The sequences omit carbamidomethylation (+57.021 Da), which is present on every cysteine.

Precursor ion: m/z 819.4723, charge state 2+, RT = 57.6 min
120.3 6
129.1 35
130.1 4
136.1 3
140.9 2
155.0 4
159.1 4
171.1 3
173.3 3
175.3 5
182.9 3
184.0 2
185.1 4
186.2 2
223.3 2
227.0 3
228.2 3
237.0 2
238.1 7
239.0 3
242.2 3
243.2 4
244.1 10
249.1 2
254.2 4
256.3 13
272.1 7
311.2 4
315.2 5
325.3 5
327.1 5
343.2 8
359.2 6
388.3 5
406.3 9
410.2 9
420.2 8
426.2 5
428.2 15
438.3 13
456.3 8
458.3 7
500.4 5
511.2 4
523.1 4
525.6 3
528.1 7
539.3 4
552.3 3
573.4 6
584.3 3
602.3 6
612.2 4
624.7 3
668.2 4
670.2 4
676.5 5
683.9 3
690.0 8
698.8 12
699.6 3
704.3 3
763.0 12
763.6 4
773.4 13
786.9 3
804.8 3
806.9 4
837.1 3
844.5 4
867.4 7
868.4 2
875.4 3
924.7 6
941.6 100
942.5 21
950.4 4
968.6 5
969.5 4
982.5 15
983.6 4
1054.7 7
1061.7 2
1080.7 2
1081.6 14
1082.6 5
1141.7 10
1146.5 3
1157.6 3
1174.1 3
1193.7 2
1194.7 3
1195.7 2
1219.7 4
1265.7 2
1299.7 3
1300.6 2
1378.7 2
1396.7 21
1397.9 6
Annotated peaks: 175.3 [y1 +R]; 676.5 [y6]; 773.4 [y7 +P]; 844.5 [y8 +A]; 941.6 [y9 +P]; 1054.7 [y10 +L]; 1141.7 [y11 +S]; 1299.7 [y13 +GT]; 1396.7 [y14 +P]; 698.8 [y14^2]; 763.0 [y15^2 +K]; 242.2 [b2 +IK]; 584.3 [b6]; 1219.7 [b13]; 254.2 [y2-H2O]; 690.0 [y14-H2O^2]; 311.2 [a3]; 120.3 [immonium F]; 942.5 [y9 isotope]; 1300.6 [y13 isotope]; 1397.9 [y14 isotope]
Rank 1: IKPGTSLPAPSGIFPR (99%)
Chemical formula: C76H124N20O20; Matched intensity: 38%; Organism: Mycolicibacterium smegmatis

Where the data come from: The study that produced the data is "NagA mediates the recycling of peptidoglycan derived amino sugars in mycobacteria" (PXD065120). Sample source (organism): Mycolicibacterium smegmatis. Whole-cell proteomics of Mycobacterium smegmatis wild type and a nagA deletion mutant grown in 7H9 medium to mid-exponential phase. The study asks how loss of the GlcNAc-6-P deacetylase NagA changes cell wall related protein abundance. Experimental condition: material: whole cells; medium: Middlebrook 7H9; time: mid-exponential phase (OD600 0.8); genotype: wild type. The peptides come from proteins digested with trypsin. Instrument = Orbitrap Fusion. Fragment tolerance: 0.5 m/z.